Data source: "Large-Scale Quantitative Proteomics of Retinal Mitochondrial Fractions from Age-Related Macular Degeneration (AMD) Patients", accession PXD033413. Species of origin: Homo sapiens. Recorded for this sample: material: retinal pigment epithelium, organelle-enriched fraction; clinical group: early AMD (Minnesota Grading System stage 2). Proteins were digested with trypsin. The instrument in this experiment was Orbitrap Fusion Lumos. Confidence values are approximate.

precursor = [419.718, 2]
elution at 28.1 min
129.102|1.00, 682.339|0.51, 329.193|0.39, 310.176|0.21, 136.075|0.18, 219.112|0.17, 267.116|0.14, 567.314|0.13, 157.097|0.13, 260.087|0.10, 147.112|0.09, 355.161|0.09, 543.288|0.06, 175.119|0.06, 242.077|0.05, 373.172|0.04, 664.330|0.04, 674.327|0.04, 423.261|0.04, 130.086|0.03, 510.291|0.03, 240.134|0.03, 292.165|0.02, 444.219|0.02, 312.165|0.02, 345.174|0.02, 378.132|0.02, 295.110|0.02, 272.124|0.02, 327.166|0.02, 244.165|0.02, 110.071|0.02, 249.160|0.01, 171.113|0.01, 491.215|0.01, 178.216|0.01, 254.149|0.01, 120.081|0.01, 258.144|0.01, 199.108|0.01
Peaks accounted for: 147.112 (y1) | 310.176 (y2) | 423.261 (y3) | 510.291 (y4) | 567.314 (y5) | 682.339 (y6) | 157.097 (b2) | 272.124 (b3) | 130.086 (y1-NH3) | 292.165 (y2-H2O) | 664.330 (y6-H2O) | 129.102 (a2) | 240.134 (internal GSL-H2O) | 242.077 (internal DGS-H2O) | 258.144 (internal GSL) | 260.087 (internal DGS) | 373.172 (internal DGSL) | 136.075 (imm(Y))
Candidate peptides:
* GVDGSLYK	almost certain, 99%
Chemical formula: C37H59N9O13; Theoretical neutral mass: 837.4232 Da; Share of listed intensity explained: 69%; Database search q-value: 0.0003; Neutral mass: 837.421 Da; Cleavage: one end was not made by the enzyme